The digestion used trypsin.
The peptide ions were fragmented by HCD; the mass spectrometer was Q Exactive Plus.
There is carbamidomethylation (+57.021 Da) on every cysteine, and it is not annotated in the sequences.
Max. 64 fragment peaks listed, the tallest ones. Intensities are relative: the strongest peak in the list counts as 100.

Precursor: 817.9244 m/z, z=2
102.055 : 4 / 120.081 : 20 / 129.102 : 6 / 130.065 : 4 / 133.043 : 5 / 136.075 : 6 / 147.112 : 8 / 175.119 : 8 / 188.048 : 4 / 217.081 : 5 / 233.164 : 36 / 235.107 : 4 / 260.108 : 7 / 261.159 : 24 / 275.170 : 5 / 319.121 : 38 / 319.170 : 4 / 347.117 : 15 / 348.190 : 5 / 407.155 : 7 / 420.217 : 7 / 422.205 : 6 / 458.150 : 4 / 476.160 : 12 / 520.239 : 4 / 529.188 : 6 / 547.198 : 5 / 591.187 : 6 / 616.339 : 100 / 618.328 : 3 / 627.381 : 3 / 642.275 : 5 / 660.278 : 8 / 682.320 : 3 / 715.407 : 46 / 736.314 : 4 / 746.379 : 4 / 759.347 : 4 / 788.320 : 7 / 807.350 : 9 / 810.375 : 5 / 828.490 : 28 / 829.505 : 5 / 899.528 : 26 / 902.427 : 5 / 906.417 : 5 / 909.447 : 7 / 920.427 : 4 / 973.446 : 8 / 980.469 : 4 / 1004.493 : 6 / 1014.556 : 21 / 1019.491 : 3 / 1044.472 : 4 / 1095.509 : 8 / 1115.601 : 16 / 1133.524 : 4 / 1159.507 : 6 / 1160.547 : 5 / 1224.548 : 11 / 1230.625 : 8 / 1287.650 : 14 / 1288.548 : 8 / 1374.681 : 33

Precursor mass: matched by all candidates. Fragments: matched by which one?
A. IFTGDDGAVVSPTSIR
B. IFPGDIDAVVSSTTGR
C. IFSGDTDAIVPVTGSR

Which one? C, IFSGDTDAIVPVTGSR. Matches among the b and y ions: 3 for A, 3 for B and 18 for C.

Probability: 99%
Fragment annotation:
120.081	immonium F
175.119	y1
217.081	internal DT
233.164	a2
235.107	internal FS
261.159	b2
319.170	y3
348.190	b3
407.155	internal FSGD
420.217	y4
520.239	b5
616.339	y6
715.407	y7
736.314	b7
807.350	b8
828.490	y8
899.528	y9
902.427	b9-H2O
920.427	b9
1014.556	y10
1115.601	y11
1230.625	y12
1287.650	y13
1374.681	y14